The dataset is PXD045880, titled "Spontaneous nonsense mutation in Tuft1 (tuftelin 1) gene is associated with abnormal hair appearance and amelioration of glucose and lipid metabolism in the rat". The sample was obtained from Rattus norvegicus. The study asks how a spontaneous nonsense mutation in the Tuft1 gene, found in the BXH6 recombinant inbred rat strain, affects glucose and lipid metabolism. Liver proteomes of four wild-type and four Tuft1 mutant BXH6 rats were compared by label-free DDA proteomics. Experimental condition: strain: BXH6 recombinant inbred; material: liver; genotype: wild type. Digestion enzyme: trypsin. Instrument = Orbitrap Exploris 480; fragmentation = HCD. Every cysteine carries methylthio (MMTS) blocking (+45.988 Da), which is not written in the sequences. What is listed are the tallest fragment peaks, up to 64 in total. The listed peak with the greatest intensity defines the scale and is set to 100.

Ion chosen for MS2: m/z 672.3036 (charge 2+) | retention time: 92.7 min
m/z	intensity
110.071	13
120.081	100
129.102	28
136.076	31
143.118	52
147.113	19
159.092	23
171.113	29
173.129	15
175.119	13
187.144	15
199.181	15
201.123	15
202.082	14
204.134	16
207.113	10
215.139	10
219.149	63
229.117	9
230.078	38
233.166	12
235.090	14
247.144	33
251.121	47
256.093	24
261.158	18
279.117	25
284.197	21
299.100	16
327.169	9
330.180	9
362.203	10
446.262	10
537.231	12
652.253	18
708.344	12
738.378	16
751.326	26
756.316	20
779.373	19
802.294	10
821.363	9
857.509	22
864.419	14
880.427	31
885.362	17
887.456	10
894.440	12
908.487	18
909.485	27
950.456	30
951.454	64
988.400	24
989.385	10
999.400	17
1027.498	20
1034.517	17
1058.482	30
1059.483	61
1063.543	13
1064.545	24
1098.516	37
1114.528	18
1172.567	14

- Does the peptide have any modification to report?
  No, there is none to report.

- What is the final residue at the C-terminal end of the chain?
  Lysine, written K.

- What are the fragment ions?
  120.081 Imm-F, 129.102 y1-H2O, 147.113 y1, 202.082 a2, 204.134 y2, 230.078 b2, 299.100 b3-H2O, 446.262 y4, 708.344 y6, 779.373 y7, 880.427 y8, 1027.498 y9, 1114.528 y10

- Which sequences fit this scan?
  NDSFTACIELGK 99%